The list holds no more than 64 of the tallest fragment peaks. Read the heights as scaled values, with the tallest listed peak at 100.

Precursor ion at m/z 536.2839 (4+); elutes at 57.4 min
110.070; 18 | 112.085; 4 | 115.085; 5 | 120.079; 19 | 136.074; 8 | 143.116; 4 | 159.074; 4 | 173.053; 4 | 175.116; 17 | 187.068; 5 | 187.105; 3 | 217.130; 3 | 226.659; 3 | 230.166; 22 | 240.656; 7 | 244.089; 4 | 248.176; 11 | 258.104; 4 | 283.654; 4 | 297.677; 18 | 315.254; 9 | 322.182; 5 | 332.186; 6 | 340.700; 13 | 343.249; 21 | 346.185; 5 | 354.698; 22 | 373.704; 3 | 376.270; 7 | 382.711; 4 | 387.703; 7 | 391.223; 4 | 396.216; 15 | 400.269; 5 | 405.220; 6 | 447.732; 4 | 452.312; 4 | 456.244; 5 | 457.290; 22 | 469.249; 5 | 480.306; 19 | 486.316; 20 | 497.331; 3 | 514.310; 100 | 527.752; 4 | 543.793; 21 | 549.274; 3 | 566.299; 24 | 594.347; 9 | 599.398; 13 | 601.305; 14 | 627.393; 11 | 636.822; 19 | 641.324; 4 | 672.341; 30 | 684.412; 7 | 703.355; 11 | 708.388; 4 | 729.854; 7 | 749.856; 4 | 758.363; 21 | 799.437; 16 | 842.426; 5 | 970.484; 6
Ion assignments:
ion	m/z
y1 +R	175.116
y2 +F	322.182
y3 +F	469.249
y4 +P	566.299
y4²⁺	283.654
y5 +H	703.355
y8²⁺ +VQR	543.793
y9²⁺ +D	601.305
y10²⁺ +A	636.822
y11²⁺ +A	672.341
y12²⁺ +D	729.854
y13²⁺ +G	758.363
b1 +(+229.16)-I	343.249
b2 +G	400.269
b3 +G	457.290
b4 +G	514.310
b5 +L	627.393
b6 +G	684.412
b7 +D	799.437
y4-NH3	549.274
y6-NH3	842.426
y7-NH3	970.484
y13-NH3²⁺	749.856
a1	315.254
a4	486.316
a5	599.398
internal DA-CO	159.074
internal GD	173.053
internal DA	187.068
internal GDA	244.089
internal DAA	258.104
H immonium	110.070
R-NH3 immonium	112.085
F immonium	120.079
tag ion	230.166
Match: (+229.16)-IGGGLGDAADVQRHPFFR
Certainty: 0.99
Precursor error: -12.5 ppm | Bonds covered: 15 of 17 | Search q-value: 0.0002 | From protein: Ribosomal protein S6 kinase beta-2 (Rps6kb2, Q9Z1M4) | Location: 312-329 | Measured neutral mass: 2141.106 Da

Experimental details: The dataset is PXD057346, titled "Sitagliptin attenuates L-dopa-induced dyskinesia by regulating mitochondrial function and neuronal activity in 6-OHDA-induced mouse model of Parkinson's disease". Source species: Mus musculus. Digestion: trypsin. Recorded with HCD fragmentation (instrument: Orbitrap Exploris 240).